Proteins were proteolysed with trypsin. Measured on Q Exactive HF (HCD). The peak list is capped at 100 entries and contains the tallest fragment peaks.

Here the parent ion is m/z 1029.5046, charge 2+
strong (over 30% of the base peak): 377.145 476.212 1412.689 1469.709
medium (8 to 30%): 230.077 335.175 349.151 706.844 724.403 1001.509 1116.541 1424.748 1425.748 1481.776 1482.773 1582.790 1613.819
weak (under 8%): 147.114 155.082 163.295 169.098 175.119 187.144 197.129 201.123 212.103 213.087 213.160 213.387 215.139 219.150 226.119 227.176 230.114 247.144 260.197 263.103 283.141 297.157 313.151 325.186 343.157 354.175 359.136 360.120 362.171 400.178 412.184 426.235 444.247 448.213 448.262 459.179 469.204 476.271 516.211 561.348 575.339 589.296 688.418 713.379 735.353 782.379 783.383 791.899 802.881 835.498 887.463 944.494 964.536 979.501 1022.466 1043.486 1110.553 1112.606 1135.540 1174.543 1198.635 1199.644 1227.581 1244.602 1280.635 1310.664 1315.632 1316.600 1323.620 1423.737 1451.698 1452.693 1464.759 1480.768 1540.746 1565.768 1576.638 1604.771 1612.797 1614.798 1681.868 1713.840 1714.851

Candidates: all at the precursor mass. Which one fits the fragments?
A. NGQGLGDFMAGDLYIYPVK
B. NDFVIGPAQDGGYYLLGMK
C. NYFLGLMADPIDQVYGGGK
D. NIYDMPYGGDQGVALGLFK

Answer: B
Ion matches (b and y): 1 for A, 22 for B, 1 for C and 1 for D.

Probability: 99%
Annotated peaks: 377.15 -> b3+, 1469.71 -> y14+, 476.21 -> b4+, 1412.69 -> y13+, 1582.79 -> y15+, 230.08 -> b2+, 1001.51 -> y9+, 1116.54 -> y10+, 724.40 -> y6+, 706.84 -> y13++, 349.15 -> a3+, 335.18 -> y3+, 561.35 -> y5+, 147.11 -> y1+, 735.35 -> y14++, 1244.60 -> y11+, 247.14 -> int. FV, 1315.63 -> y12+, 226.12 -> int. GPA, 448.26 -> y4+, 589.30 -> b5+, 362.17 -> int. DFV, 219.15 -> int. FV-CO, 359.14 -> b3-H2O+, 1452.69 -> y14-NH3+, 227.18 -> int. LL, 263.10 -> int. DF, 412.18 -> int. PAQD, 1227.58 -> y11-NH3+, 360.12 -> b3-NH3+, 791.90 -> y15++, 887.46 -> y7+, 1451.70 -> y14-H2O+, 1681.87 -> y16+, 297.16 -> int. PAQ, 155.08 -> int. GP, 1316.60 -> b13-H2O+, 944.49 -> y8+, 459.18 -> b4-NH3+, 169.10 -> int. PA, 783.38 -> y15-NH3++, 469.20 -> int. PAQDG, 1565.77 -> y15-NH3+, 354.18 -> int. GPAQ, 213.16 -> int. VI